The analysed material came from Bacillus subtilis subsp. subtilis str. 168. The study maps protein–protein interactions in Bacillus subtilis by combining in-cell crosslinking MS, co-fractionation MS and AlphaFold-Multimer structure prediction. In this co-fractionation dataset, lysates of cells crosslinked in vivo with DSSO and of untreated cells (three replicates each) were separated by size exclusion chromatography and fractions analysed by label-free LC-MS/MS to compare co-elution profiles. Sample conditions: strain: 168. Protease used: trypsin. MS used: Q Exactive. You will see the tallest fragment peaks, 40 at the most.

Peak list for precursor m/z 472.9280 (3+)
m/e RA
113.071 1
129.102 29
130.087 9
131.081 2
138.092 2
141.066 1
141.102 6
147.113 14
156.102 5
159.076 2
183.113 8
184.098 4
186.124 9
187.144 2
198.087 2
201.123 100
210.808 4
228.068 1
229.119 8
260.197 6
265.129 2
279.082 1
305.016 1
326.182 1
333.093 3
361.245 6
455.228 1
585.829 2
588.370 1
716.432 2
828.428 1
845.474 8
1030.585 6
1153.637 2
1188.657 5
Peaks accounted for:
147.113  y1
260.197  y2
361.245  y3
588.370  y5
716.432  y6
845.474  y7
1030.585  y9
1188.657  y11
229.119  b2
129.102  y1-H2O
130.087  y1-NH3
585.829  y11-H2O 2+
201.123  a2
131.081  internal-GT-CO
141.066  internal-GT-H2O
159.076  internal-GT
186.124  internal-GK
First choice: DLGTGKEQNITIK, very strong
Precursor mass error: +0.1 ppm
Share of listed intensity explained: 81%
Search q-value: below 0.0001
From protein: Chaperone protein DnaK (dnaK, P17820)
Taxon: Bacillus subtilis
Observed mass: 1415.762 Da
Residues the ladder does not order: D1-L2, G3-T4, G5-K6, N9-I10